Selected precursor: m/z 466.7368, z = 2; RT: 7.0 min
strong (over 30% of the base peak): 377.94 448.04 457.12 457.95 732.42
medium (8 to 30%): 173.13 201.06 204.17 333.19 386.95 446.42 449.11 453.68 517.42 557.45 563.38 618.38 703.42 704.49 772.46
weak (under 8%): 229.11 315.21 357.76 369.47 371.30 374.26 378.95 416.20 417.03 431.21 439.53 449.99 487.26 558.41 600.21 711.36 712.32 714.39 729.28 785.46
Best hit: AENTALEGK [firm, 99%]
Mods: none
Mass error: -2.2 ppm
Share of listed intensity explained: 45%
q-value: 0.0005
Observed mass: 931.459 Da
Order not fixed by the main ion series: G8-K9
Annotated peaks: precursor-H2O 2+ 457.95, y_7 732.42, b_2 201.06, y_4 446.42, y_6 618.38, y_5 517.42, y_3 333.19, a_2 173.13, y_2 204.17, b_4 416.20, b_7-NH3 712.32, y_7-H2O 714.39, b_5 487.26, y_8 2+ 431.21, b_7-H2O 711.36, b_7 729.28, y_7-H2O 2+ 357.76

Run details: Organism(s): Magallana gigas. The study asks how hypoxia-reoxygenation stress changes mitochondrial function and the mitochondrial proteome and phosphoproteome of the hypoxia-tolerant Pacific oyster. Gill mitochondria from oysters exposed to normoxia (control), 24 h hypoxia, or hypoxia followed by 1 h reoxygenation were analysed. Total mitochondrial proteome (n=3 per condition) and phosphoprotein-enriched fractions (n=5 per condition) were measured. The protease used was trypsin. Fragmentation method: CID. Fragment tolerance: 0.5 m/z.